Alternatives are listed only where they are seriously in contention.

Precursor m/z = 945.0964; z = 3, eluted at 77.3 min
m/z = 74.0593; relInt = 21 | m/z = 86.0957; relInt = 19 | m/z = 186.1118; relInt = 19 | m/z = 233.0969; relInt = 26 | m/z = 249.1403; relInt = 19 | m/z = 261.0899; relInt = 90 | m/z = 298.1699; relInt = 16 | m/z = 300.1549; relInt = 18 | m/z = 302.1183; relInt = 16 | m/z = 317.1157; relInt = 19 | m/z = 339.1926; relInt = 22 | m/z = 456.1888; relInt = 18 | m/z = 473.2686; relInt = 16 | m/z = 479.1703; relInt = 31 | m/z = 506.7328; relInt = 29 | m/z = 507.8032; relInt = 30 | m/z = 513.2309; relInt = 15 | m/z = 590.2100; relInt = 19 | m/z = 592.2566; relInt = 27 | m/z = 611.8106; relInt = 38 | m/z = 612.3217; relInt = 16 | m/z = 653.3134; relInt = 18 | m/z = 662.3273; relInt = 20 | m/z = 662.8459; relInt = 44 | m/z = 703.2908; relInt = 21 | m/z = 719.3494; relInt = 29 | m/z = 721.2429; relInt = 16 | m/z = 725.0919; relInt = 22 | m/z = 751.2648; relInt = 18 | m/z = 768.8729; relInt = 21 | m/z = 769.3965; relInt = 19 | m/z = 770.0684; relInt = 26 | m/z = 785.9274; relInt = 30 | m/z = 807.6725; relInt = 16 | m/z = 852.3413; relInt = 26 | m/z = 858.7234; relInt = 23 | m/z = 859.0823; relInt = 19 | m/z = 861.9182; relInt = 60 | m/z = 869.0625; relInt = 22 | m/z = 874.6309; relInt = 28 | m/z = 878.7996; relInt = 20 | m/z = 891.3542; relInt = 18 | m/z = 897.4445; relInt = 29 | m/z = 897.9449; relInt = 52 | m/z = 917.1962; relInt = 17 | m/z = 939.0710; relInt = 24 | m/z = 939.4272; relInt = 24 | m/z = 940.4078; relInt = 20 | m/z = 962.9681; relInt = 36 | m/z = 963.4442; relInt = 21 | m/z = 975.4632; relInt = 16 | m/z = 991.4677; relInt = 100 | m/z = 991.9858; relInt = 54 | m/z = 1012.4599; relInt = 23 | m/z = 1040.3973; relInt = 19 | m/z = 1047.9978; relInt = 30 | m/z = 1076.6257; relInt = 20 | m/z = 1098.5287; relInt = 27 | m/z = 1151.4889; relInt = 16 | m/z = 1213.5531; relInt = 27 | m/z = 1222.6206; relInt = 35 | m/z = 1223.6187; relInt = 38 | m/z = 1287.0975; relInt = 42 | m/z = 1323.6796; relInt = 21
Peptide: no confident match

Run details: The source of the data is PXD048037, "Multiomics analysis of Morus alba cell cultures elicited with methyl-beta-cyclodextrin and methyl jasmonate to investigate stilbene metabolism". The sample was sourced from Morus alba. Experimental condition: material: suspension culture cells; extract: total protein, phenol extraction, tryptic digest. Protein digestion was performed with trypsin. Fragment spectra were generated by CID and measured on 6550 iFunnel Q-TOF LC/MS.